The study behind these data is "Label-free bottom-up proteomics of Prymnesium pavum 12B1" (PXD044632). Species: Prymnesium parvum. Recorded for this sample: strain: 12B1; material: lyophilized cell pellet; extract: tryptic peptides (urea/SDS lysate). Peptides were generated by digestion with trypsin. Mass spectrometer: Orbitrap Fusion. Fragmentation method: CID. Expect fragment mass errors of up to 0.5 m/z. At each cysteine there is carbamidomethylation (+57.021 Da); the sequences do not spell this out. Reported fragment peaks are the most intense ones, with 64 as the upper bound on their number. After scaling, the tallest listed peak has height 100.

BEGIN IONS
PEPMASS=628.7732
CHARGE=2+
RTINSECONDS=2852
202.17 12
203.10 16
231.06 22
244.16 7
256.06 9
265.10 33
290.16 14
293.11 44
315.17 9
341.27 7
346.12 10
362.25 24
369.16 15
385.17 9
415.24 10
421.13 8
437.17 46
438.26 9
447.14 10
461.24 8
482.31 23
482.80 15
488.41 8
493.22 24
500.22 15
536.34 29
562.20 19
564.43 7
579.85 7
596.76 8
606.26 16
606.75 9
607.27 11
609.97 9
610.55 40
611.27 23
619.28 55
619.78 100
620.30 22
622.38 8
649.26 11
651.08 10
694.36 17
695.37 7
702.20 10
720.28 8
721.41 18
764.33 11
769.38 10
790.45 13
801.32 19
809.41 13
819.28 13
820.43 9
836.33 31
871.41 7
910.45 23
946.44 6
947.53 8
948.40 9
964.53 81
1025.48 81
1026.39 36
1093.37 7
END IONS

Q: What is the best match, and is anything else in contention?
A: YEQDDLMNTK [very strong]

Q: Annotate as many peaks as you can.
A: 362.25 = y3; 493.22 = y4; 606.26 = y5; 721.41 = y6; 836.33 = y7; 964.53 = y8; 482.80 = y8++; 293.11 = b2; 421.13 = b3; 536.34 = b4; 651.08 = b5; 764.33 = b6; 231.06 = y2-NH3; 819.28 = y7-NH3; 946.44 = y8-H2O; 947.53 = y8-NH3; 265.10 = a2; 619.78 = precursor-H2O++; 820.43 = y7-NH3 isotope

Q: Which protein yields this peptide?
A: Tetratricopeptide repeat protein 30 (AB1Y20_000279, A0AB34K5E6), residues 154 to 163.

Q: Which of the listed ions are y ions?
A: y3, y4, y5, y6, y7 and y8.